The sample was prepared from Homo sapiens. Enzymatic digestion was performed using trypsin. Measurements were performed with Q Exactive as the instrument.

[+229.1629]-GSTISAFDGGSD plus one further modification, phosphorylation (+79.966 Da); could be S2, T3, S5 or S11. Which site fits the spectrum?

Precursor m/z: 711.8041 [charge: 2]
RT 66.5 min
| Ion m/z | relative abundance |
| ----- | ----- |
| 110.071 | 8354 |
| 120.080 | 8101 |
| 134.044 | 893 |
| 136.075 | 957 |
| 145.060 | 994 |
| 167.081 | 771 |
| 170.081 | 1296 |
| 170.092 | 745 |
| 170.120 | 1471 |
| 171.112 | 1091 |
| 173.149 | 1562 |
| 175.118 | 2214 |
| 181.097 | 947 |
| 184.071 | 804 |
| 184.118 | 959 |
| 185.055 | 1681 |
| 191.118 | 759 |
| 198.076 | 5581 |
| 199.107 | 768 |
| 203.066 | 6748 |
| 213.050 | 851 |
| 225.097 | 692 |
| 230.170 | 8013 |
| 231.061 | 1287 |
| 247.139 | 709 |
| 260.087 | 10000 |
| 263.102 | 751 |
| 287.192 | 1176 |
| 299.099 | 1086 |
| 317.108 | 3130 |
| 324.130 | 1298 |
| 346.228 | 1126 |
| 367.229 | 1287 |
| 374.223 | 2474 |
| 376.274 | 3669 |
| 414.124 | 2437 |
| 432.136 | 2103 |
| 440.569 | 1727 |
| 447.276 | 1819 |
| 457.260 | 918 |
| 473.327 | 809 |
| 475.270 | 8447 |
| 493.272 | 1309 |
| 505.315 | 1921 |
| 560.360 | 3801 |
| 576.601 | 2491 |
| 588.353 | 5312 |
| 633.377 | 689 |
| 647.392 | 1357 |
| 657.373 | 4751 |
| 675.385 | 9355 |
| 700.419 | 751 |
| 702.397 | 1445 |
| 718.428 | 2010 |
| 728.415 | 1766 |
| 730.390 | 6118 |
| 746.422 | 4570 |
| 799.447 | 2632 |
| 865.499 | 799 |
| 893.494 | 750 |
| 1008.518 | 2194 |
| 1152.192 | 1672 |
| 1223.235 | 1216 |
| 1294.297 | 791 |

Localization to S11 is in line with b5 at 675.385, b6 at 746.422 and b8 at 1008.518; localization to S5 is not. With the modification on S11 there is a fit to b3 at 475.270, b4 at 588.353 and b5 at 675.385; with it on T3 there is not. Localization to S11 is in line with b3 at 475.270, b4 at 588.353 and b5 at 675.385; localization to S2 is not. The peptide is [+229.1629]-GSTISAFDGGS[+79.9663]D; the site is S11.

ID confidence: confident
Fragment annotation: 120.080 immonium F, 134.044 y1, 203.066 y2-H3PO4, 230.170 tag ion, 260.087 y3-H3PO4, 263.102 int FD, 287.192 b1, 317.108 y4-H3PO4, 346.228 a2, 374.223 b2, 432.136 y5-H3PO4, 447.276 a3, 457.260 b3-H2O, 475.270 b3, 560.360 a4, 588.353 b4, 647.392 a5, 657.373 b5-H2O, 675.385 b5, 718.428 a6, 728.415 b6-H2O, 746.422 b6, 865.499 a7, 893.494 b7, 1008.518 b8